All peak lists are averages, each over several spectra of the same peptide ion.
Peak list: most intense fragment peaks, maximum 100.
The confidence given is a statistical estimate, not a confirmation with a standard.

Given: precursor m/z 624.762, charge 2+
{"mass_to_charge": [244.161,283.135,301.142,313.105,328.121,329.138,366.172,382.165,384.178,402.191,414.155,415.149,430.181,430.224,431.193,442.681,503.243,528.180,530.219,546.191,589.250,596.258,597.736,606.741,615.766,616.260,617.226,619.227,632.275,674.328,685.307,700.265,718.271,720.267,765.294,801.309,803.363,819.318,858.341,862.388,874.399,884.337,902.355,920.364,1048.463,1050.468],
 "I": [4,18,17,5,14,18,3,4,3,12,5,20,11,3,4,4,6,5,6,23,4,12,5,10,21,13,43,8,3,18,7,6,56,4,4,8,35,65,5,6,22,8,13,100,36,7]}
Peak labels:
y9 920.36
y8 819.32
y7 718.27
y6 617.23
y5 546.19
y4 415.15
b4 329.14
a4 301.14
y3 328.12
y9-H2O 902.36
a5 402.19
b5 430.18
y8-H2O 801.31
b8-H2O 685.31
y11-NH3^2+ 530.22
y7-H2O 700.27
y5-H2O 528.18
b7 632.28
Proposed sequence: GDGVTTTAMSN(deam)GH
How sure: 0.99
PTMs: deamidation on N11 | Molecular formula: C48H77N15O22S | Explained intensity: 61% | Bonds covered: 7 of 12 | Order not shown by the fragments: G1-V4, N11-H13

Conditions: The sample originates from Zea mays. The fragments were produced by CID.